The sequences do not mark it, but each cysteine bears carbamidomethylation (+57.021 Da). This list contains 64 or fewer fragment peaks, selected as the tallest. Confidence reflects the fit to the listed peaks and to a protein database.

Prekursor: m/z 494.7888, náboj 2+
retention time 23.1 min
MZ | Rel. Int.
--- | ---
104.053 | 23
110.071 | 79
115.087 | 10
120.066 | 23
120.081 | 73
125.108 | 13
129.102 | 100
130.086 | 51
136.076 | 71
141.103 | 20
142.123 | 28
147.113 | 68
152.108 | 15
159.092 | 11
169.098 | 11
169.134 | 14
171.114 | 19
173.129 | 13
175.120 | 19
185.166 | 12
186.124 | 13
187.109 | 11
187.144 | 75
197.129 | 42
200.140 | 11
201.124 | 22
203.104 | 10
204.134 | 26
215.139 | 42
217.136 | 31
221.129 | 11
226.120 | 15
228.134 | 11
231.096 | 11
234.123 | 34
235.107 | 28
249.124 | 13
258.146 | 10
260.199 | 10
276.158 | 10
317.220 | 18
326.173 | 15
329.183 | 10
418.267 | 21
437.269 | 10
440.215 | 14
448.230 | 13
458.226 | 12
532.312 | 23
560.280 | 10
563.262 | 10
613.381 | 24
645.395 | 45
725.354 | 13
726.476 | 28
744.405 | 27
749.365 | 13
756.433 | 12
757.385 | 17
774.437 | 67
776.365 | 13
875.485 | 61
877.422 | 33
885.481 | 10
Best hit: LTELNTLGK
ID confidence: 0.99
Modifications: none
Chemical formula: C43H77N11O15
Calculated monoisotopic mass: 987.5601 Da
Explained intensity: 46%
Stretches of unproven order: none
Ions assigned:
- y1-H2O, 129.102
- y1-NH3, 130.086
- y1, 147.113
- y2-H2O, 186.124
- y2-NH3, 187.109
- a2, 187.144
- b2-H2O, 197.129
- y4-NH3^2+, 201.124
- y2, 204.134
- b2, 215.139
- y5-NH3^2+, 258.146
- y3, 317.220
- b3-H2O, 326.173
- int. LNT, 329.183
- y4, 418.267
- int. TELN, 458.226
- y5, 532.312
- y6, 645.395
- y7-H2O, 756.433
- y7, 774.437
- y8, 875.485

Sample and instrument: Sample details: organism: Plasmodium falciparum; strain: NF54; extract: streptavidin pull-down of biotinylated proteins; method: nanoLC-MS/MS Orbitrap Exploris 480 DDA positive mode. Proteins were subjected to digestion with trypsin. Dissociation method: HCD.